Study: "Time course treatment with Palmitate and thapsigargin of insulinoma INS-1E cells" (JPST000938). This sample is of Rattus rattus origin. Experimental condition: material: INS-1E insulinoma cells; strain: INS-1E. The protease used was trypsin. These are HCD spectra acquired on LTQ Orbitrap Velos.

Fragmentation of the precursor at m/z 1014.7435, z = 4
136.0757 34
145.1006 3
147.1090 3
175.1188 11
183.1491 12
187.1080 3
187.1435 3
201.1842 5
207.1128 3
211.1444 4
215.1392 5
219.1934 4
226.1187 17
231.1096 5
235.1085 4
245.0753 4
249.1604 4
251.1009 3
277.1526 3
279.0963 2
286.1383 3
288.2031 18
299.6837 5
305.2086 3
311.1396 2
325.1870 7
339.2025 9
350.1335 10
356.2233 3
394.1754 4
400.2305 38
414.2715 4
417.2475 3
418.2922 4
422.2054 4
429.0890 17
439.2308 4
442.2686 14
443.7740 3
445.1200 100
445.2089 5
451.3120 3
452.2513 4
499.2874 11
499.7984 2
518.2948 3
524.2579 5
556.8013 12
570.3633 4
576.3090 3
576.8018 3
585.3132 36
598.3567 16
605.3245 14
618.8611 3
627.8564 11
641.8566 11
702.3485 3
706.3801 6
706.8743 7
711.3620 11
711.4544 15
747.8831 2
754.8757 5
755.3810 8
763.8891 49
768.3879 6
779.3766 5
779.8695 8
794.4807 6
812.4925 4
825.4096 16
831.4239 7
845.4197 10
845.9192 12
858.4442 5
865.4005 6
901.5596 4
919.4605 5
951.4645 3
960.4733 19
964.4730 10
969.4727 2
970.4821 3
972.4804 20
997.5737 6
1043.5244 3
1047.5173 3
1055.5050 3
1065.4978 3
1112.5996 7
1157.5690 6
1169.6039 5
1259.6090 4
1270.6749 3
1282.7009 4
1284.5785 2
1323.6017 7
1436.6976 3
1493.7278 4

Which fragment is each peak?
763.8891 (b12(2+)); 585.3132 (b9(2+)); 136.0757 (imm Y); 972.4804 (y8); 960.4733 (b15-H2O(2+)); 288.2031 (y2); 825.4096 (y7); 598.3567 (b3); 711.4544 (b4); 442.2686 (b1); 605.3245 (y5); 845.9192 (b13(2+) M+1); 183.1491 (int(PL-CO)); 556.8013 (b8(2+)); 175.1188 (y1); 499.2874 (b2); 641.8566 (b10(2+)); 350.1335 (int(YAD)); 845.4197 (b13(2+)); 755.3810 (b12-NH3(2+)); 779.8695 (y13(2+) M+1); 706.8743 (b11(2+) M+1); 325.1870 (int(PLN)); 1112.5996 (b8); 865.4005 (y30(4+)); 794.4807 (b5-H2O); 997.5737 (b7); 706.3801 (b11(2+)); 768.3879 (y6); 779.3766 (y13(2+)); 1169.6039 (b9); 215.1392 (int(IT)); 754.8757 (b12-H2O(2+)); 299.6837 (b3(2+)); 812.4925 (b5); 235.1085 (int(YA)); 1282.7009 (b10); 211.1444 (int(PL)); 439.2308 (int(PLNN)); 414.2715 (a1); 249.1604 (int(LY-CO)); 570.3633 (a3); 245.0753 (int(ED)); 1493.7278 (y13-CH4SO); 518.2948 (y4); 576.8018 (b9-NH3(2+)); 277.1526 (int(LY)); 356.2233 (b4(2+)); 251.1009 (int(YS)); 417.2475 (y3); 207.1128 (int(YA-CO)); 1055.5050 (y9-CH4SO); 286.1383 (int(DGI)); 576.3090 (b9-H2O(2+)); 187.1435 (int(IT-CO)); 305.2086 (intact tag); 969.4727 (b15(2+)); 279.0963 (int(DY)); 311.1396 (int(YF))

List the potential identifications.
[iTRAQ8plex]-HGVITGQDGIEDYFTLYADVPLNNM[Oxidation]FGYSTELR
Confidence: high